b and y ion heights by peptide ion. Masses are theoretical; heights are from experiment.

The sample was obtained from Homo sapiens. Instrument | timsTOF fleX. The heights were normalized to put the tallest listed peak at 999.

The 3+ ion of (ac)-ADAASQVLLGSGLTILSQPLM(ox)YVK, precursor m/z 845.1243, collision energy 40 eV
[
371.156 | 46 = b4
685.315 | 19 = b7
783.434 | 80 = y14 2+
798.399 | 83 = b8
811.945 | 98 = y15 2+
868.487 | 105 = y16 2+
894.475 | 87 = y7
911.483 | 155 = b9
925.029 | 142 = y17 2+
968.505 | 85 = b10
974.563 | 104 = y18 2+
981.507 | 999 = y8
1038.592 | 28 = y19 2+
1055.537 | 19 = b11
1082.108 | 55 = y20 2+
1094.591 | 109 = y9
1112.558 | 57 = b12
1207.676 | 39 = y10
1308.723 | 26 = y11
]

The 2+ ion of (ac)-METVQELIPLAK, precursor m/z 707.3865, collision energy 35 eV
[
404.149 | 421 = b3
873.402 | 198 = b7
911.556 | 793 = y8
986.486 | 834 = b8
1010.624 | 999 = y9
1111.672 | 611 = y10
]

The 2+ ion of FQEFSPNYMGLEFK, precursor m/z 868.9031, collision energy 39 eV
[
736.330 | 949 = b6
850.373 | 699 = b7
887.433 | 200 = y7
1001.476 | 633 = y8
1013.436 | 999 = b8
1098.529 | 633 = y9
1185.561 | 866 = y10
]

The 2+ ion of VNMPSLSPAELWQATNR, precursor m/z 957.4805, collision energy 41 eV
[
729.360 | 159 = b7
775.385 | 619 = y6
888.469 | 714 = y7
897.450 | 999 = b9
1017.511 | 396 = y8
1026.492 | 428 = b10
1088.548 | 936 = y9
1185.601 | 602 = y10
]

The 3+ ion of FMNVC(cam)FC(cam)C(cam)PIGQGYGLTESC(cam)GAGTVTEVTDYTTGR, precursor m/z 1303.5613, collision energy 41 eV
[
813.374 | 118 = y7
887.899 | 611 = y17 2+
912.442 | 705 = y8
952.421 | 964 = y18 2+
959.357 | 529 = b7
1002.944 | 717 = y19 2+
1041.485 | 623 = y9
1059.486 | 681 = y20 2+
1087.997 | 999 = y21 2+
1142.532 | 482 = y10
1241.601 | 118 = y11
]

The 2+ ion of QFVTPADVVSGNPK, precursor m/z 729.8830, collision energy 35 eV
[
858.436 | 190 = b8
886.463 | 336 = y9
983.516 | 999 = y10
1084.563 | 443 = y11
1183.632 | 54 = y12
]

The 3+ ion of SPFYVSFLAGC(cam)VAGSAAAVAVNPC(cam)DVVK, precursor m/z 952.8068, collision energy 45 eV
[
831.403 | 894 = y7
930.471 | 754 = y8
941.477 | 421 = b8
1001.508 | 999 = y9
1012.514 | 175 = b9
1100.577 | 736 = y10
1171.614 | 543 = y11
1242.651 | 648 = y12
]

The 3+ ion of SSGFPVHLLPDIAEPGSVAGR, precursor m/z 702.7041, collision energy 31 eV
[
712.341 | 515 = b7
772.395 | 874 = y8
843.432 | 609 = y9
864.476 | 359 = y17 2+
937.986 | 609 = b19 2+
938.509 | 999 = b9
956.516 | 702 = y10
966.497 | 921 = b20 2+
966.521 | 796 = y19 2+
1071.543 | 343 = y11
1150.589 | 437 = b11
1168.596 | 780 = y12
]